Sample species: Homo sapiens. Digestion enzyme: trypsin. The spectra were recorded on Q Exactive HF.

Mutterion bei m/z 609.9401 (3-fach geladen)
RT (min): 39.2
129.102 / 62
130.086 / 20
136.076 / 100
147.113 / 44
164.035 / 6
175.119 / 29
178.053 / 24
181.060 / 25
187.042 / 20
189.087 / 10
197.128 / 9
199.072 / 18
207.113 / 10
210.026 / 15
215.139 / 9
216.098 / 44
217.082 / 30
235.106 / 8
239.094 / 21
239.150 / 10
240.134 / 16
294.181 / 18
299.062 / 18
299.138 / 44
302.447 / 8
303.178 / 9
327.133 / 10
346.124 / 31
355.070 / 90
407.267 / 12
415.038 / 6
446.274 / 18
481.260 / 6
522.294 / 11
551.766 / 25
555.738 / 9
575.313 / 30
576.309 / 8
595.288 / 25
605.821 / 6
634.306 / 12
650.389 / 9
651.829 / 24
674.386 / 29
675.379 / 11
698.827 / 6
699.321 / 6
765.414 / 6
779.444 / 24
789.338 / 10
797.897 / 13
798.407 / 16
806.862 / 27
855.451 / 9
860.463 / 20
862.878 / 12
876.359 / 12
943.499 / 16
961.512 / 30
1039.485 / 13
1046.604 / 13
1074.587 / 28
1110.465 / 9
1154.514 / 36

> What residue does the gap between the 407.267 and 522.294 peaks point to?
The match is aspartate (D): gap 115.027, residue mass 115.027.

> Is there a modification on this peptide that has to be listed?
Yes, modified as follows: carbamidomethylation on C8.

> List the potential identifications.
SQSEEIDC(cam)NDKDLFK
Confidence: 99%

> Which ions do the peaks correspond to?
y1 (147.113) | y2 (294.181) | y3 (407.267) | y4 (522.294) | y5 (650.389) | y6 (765.414) | y8 (1039.485) | y9 (1154.514) | y10++ (634.306) | y11++ (698.827) | y13++ (806.862) | b2 (216.098) | y1-H2O (129.102) | y1-NH3 (130.086) | b2-NH3 (199.072) | internal SEE (346.124)

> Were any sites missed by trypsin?
1 left uncut: after K11.